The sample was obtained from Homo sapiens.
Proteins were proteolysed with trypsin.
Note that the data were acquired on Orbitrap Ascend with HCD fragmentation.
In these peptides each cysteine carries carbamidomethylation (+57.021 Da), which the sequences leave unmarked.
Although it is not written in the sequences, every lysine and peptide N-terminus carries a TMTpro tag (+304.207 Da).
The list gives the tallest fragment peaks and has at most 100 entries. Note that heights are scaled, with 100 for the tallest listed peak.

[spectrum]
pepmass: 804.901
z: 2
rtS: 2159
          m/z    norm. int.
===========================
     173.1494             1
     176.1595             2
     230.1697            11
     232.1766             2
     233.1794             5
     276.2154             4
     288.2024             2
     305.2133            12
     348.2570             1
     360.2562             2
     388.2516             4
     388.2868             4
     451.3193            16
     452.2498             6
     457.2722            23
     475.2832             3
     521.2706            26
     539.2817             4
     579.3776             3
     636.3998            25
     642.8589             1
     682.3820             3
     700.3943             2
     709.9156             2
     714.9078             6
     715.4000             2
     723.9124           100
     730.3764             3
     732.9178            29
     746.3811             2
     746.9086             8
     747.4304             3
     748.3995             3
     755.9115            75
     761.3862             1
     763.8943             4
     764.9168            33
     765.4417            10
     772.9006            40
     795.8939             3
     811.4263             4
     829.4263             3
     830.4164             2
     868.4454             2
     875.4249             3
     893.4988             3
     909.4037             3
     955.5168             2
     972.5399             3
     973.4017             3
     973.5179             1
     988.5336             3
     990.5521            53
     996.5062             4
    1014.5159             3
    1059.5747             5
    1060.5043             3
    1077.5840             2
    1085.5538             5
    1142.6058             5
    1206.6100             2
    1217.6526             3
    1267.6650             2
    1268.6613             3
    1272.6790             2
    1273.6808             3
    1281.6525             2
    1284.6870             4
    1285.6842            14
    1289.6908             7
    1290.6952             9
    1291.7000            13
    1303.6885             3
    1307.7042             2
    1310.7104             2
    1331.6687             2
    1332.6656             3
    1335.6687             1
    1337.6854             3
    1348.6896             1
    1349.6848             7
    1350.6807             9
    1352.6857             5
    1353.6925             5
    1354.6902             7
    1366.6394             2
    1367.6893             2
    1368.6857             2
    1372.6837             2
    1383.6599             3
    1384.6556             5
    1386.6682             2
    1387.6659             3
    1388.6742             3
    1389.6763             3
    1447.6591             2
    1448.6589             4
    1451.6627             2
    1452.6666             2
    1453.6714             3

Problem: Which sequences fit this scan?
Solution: M(ox)S(ph)PQEGQK
Match confidence: confident
Runners-up: none close

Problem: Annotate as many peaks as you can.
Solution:
305.2133  whole tag
451.3193  y1
452.2498  b1
521.2706  b2-H3PO4
579.3776  y2
636.3998  y3
746.3811  b4-H3PO4
747.4304  y4-H2O
755.9115  precursor-H3PO4++
765.4417  y4
772.9006  precursor-CH4SO++
795.8939  precursor-H2O++
875.4249  b5-H3PO4
893.4988  y5
909.4037  b5-CH4SO
972.5399  y6-H2O
973.4017  b5
973.5179  y6-NH3
990.5521  y6
1059.5747  y7-H3PO4
1060.5043  b7-H3PO4